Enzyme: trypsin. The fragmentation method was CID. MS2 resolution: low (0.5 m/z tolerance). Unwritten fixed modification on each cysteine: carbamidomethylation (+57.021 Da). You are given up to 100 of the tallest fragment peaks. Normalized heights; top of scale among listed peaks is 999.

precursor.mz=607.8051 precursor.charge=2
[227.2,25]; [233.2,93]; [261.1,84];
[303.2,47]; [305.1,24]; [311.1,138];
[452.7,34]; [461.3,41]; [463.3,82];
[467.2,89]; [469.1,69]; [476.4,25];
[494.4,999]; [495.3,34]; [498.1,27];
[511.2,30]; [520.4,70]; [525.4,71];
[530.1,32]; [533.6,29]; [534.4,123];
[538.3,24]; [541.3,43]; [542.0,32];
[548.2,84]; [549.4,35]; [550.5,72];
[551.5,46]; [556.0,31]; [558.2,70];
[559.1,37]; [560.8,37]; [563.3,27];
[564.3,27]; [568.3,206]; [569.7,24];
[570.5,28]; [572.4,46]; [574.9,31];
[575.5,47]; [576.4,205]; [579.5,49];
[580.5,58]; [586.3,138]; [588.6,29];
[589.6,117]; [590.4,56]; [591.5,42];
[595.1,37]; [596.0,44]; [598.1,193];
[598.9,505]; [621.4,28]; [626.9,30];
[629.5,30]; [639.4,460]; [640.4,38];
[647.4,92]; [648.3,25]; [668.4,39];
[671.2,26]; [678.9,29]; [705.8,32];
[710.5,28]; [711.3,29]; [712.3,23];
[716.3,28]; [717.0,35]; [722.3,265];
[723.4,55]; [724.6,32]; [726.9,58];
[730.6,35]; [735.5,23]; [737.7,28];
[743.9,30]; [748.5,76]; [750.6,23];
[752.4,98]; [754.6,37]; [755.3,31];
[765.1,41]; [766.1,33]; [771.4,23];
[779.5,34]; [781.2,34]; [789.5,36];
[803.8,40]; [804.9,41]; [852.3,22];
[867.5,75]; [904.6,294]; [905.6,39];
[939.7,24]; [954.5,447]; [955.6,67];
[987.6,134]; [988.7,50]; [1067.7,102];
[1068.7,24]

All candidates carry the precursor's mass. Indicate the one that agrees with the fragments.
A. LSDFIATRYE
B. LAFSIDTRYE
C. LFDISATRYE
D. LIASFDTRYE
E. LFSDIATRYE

Option E: LFSDIATRYE.

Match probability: 0.99
Marked peaks: 233.2 a2; 261.1 b2; 311.1 y2; 463.3 b4; 467.2 y3; 534.4 b9^2; 568.3 y4; 576.4 b5; 598.9 parent-H2O^2; 621.4 y5-H2O; 639.4 y5; 640.4 y5+i; 647.4 b6; 648.3 b6+i; 735.5 y6-NH3; 748.5 b7; 752.4 y6; 867.5 y7; 904.6 b8; 905.6 b8+i; 954.5 y8; 955.6 y8+i; 1067.7 b9; 1068.7 b9+i